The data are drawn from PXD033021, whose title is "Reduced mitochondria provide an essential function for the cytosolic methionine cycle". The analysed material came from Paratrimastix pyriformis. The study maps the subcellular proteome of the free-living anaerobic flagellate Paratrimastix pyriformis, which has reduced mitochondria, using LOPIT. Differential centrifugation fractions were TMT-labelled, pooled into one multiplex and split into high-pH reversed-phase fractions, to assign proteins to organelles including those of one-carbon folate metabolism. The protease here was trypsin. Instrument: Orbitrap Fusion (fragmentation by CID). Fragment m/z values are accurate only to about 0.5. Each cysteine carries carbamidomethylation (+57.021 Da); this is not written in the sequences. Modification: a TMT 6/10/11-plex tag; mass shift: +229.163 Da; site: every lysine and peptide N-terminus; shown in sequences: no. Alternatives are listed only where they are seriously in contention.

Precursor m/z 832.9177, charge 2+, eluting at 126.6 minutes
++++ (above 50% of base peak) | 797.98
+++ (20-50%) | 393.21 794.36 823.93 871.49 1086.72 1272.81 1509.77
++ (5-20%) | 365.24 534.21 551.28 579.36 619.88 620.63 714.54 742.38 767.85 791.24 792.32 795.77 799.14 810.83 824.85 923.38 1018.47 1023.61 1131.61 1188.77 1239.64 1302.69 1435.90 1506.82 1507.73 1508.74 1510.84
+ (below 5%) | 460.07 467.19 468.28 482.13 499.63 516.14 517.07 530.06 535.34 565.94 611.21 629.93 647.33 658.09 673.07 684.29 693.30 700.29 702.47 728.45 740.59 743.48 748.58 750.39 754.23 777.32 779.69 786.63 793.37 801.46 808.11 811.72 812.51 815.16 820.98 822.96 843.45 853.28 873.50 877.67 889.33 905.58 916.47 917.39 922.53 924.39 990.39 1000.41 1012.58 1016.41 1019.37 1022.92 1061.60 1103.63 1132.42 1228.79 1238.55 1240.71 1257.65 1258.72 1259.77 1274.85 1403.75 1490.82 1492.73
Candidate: YWYEFLGNTSR (99%)
Elemental formula: C76[13C]4H110N17[15N]O21 | Theoretical neutral mass: 1663.8197 Da | Intensity explained: 47% | Backbone bonds with an ion: 10 of 10 | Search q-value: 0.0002 | From protein: Dynein heavy chain 17 (PAPYR_7802, A0ABQ8UEL3) | Protein positions: 1961-1971
Fragment matches:
365.24  a1
393.21  b1
534.21  y5
535.34  y5 iso1
551.28  a2
579.36  b2
647.33  y6
714.54  a3
742.38  b3
743.48  b3 iso1
777.32  y7-NH3
794.36  y7
823.93  prec-H2O^2+
843.45  a4
871.49  b4
905.58  y8-H2O
923.38  y8
924.39  y8 iso1
1018.47  b5
1019.37  b5 iso1
1086.72  y9
1103.63  a6
1131.61  b6
1132.42  b6 iso1
1188.77  b7
1272.81  y10
1302.69  b8
1403.75  b9
1490.82  b10